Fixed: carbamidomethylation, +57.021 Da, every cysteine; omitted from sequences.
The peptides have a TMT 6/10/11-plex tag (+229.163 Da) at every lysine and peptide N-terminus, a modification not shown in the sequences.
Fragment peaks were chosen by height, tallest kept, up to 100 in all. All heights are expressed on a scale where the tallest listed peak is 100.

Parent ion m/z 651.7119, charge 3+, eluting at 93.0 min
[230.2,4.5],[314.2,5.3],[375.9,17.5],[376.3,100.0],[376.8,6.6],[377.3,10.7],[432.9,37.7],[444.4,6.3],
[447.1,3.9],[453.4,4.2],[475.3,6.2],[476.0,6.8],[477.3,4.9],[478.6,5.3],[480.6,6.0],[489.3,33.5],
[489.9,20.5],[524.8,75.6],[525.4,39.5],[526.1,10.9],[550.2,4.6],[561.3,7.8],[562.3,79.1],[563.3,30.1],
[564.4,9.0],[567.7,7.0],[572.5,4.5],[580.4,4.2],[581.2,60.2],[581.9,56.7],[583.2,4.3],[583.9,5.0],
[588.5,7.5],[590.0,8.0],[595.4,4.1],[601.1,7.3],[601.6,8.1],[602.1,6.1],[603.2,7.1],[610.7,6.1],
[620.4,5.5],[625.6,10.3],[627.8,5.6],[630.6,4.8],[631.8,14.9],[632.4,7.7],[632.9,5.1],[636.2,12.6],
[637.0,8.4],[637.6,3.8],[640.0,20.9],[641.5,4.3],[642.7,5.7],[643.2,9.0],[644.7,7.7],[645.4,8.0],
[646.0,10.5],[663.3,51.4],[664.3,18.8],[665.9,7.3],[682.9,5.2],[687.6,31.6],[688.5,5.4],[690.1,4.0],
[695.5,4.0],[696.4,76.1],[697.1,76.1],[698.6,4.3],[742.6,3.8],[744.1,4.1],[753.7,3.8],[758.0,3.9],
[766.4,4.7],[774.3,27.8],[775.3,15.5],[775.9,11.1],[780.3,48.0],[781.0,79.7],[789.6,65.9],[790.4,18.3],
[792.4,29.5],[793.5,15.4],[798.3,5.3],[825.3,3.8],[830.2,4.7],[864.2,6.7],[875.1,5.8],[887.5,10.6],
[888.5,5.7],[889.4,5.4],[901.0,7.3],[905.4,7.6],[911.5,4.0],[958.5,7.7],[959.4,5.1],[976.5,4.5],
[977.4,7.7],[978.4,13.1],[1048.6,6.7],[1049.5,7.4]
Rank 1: HSPELAIALETWK
Confidence: very high
Mods: only the fixed ones
Molecular formula: C85[13C]8H147N19[15N]2O24
Calculated mass: 1952.1137 Da
Precursor error: +0.1 ppm
Explained intensity: 50%
Backbone bonds with an ion: 7 of 12
Measured neutral mass: 1952.114 Da
Interpreted peaks: 376.3: y1, 562.3: y2, 696.4: b11 2+, 524.8: b8 2+, 789.6: b12 2+, 581.2: b9 2+ or y8 2+, 663.3: y3, 780.3: b12-H2O 2+, 432.9: b6 2+, 687.6: b11-H2O 2+, 563.3: y2 iso1, 792.4: y4, 774.3: y4-H2O, 664.3: y3 iso1, 775.3: y4-H2O iso1, 793.5: y4 iso1, 887.5: y5-H2O, 977.4: b7, 905.4: y5, 1048.6: b8, 976.5: y6

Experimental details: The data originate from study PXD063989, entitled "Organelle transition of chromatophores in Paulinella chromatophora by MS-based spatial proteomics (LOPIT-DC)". Sample organism: Paulinella chromatophora. The sample: material: cells; channels: 10 differential centrifugation fractions plus whole cell lysate. Digested with trypsin. The measurements used Orbitrap Fusion Lumos as the mass spectrometer and CID for fragmentation. The fragment scans are low resolution (about ±0.5 m/z).